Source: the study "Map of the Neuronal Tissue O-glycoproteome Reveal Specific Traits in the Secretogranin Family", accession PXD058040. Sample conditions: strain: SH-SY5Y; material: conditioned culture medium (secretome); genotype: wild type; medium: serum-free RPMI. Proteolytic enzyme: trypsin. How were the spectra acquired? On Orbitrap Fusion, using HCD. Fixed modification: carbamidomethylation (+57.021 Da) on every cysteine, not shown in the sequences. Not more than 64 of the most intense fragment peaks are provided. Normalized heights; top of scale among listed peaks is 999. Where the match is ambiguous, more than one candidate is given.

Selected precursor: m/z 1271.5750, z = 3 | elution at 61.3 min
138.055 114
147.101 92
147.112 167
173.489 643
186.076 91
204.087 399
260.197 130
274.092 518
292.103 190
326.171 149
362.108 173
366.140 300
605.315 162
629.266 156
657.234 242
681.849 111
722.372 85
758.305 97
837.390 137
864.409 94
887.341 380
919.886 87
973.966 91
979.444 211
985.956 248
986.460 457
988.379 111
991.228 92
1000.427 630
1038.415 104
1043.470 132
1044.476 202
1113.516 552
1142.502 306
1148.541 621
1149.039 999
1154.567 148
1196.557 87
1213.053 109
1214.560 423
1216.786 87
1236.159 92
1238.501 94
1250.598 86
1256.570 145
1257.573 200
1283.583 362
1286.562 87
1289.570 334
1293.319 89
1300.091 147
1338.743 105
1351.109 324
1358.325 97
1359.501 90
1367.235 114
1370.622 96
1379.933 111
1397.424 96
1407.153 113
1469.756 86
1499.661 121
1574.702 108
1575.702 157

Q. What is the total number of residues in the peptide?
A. Number of residues: 34.

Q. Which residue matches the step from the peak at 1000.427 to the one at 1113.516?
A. The gap comes to 113.089. The residue that fits is leucine or isoleucine (L/I), residue mass 113.084.

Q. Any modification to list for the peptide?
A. The answer is yes: cyclisation to pyroglutamate on the N-terminus and oxidation on M6.

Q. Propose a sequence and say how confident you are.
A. [-17.0265]-QGLEAM[+15.9949]EEILTSSEPLDPAEVGDLFYDCVDTEIK
Estimated probability: 0.90

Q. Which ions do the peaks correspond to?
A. 1149.039 -> y20++ 13C, 1000.427 -> b9, 1148.541 -> y20++, 1113.516 -> b10, 986.460 -> y17++ 13C, 1214.560 -> b11, 887.341 -> b8, 1283.583 -> b12-H2O, 1289.570 -> y10, 1142.502 -> y9, 985.956 -> y17++, 979.444 -> y8, 147.112 -> y1, 605.315 -> y5, 1575.702 -> y13 13C, 629.266 -> b6, 326.171 -> int PLD, 1300.091 -> y23++, 1256.570 -> y22++, 837.390 -> y14++, 1043.470 -> y18++, 260.197 -> y2, 1499.661 -> b14-H2O, 1407.153 -> y25++, 1213.053 -> y21++, 1574.702 -> y13, 758.305 -> b7, 1370.622 -> b13-H2O, 864.409 -> y7, 1196.557 -> b11-H2O

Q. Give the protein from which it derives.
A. Secernin-1 (SCRN1, Q12765), residues 378 to 411.

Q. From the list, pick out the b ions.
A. b6, b7, b8, b9, b10 and b11.